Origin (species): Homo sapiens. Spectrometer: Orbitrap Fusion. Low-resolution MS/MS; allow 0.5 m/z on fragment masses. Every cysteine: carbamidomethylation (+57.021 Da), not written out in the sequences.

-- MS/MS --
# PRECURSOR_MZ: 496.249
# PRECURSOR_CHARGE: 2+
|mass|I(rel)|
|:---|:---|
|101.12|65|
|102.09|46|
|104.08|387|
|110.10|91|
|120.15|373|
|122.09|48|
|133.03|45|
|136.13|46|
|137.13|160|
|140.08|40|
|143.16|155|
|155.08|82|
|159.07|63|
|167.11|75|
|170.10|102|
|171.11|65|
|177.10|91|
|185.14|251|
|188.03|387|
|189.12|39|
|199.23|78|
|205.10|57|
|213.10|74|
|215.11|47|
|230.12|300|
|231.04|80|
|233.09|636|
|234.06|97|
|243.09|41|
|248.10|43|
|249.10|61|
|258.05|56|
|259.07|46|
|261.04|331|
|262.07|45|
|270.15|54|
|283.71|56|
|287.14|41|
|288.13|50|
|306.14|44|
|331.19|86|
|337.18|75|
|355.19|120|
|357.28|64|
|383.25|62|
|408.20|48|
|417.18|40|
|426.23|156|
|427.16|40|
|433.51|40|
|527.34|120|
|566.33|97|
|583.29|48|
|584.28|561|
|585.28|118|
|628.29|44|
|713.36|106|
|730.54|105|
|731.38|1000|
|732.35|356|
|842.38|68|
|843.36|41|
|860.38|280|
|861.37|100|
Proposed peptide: MEFGTAGLR[Label:13C(6)15N(4)]
Confidence in the match: firm
Modified residues: a heavy SILAC label on R9
Elemental formula: C36[13C]6H68N8[15N]4O13S
Intensity explained: 57%
Neutral mass: 990.483 Da
Ion assignments: 731.38 is y7, 233.09 is a2, 584.28 is y6, 120.15 is Imm-F, 732.35 is y7 isotope, 261.04 is b2, 860.38 is y8, 185.14 is y1, 426.23 is y4, 355.19 is y3, 527.34 is y5, 585.28 is y6 isotope, 713.36 is y7-H2O, 861.37 is y8 isotope, 566.33 is y6-H2O or b5, 337.18 is y3-H2O, 167.11 is y1-H2O, 842.38 is y8-H2O, 243.09 is b2-H2O, 427.16 is y4 isotope